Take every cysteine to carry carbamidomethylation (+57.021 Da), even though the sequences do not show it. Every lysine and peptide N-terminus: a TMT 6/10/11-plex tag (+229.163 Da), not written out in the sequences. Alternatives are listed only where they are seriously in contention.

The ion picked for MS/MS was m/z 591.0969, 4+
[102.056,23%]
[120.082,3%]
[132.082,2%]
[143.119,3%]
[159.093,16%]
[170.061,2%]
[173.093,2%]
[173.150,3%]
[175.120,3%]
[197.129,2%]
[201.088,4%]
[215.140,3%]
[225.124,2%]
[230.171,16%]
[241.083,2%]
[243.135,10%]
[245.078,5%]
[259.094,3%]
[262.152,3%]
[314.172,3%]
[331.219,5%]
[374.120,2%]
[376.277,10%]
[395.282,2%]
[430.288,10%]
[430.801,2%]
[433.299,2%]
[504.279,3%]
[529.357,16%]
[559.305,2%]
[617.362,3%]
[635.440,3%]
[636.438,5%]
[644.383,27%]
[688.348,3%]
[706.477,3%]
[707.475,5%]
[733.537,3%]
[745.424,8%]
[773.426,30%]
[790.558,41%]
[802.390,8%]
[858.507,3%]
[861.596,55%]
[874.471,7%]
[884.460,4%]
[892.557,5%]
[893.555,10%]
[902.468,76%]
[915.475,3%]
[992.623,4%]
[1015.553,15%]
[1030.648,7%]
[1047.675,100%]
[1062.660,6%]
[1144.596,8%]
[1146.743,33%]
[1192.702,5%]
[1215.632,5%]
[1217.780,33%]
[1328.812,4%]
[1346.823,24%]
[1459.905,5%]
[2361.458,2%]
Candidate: TVVDEELEAVWAGKK
Probability correct: 99%
Runners-up: nothing close
Mods: only the fixed ones
Molecular formula: C99[13C]12H180N21[15N]3O31
Calculated mass: 2360.3560 Da
Share of listed intensity explained: 85%
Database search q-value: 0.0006
Organism: Cupriavidus necator
Stretches of unproven order: none
Identified fragments: 102.056: Imm-E, 159.093: Imm-W, 173.093: EA-CO internal, 201.088: EA internal, 215.140: EL-CO internal, 225.124: EL-H2O internal, 230.171: tag ion, 241.083: EE-H2O internal, 243.135: EL internal, 245.078: DE internal, 259.094: EE internal, 314.172: VVD internal, 331.219: b1, 374.120: DEE internal, 376.277: y1, 430.288: b2, 529.357: b3, 644.383: b4, 733.537: y2, 773.426: b5, 790.558: y3, 861.596: y4, 874.471: a6, 884.460: b6-H2O, 902.468: b6, 1015.553: b7, 1030.648: y5-NH3, 1047.675: y5, 1144.596: b8, 1146.743: y6, 1215.632: b9, 1217.780: y7, 1328.812: y8-H2O, 1346.823: y8, 1459.905: y9

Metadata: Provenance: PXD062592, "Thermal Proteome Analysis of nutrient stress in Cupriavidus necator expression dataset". Species of origin: Cupriavidus necator H16. Sample conditions: strain: H16; material: cells. Digestion was done with trypsin. Instrument | Q Exactive. Fragment m/z values are singly charged equivalents where a charge could be assigned, and as recorded otherwise.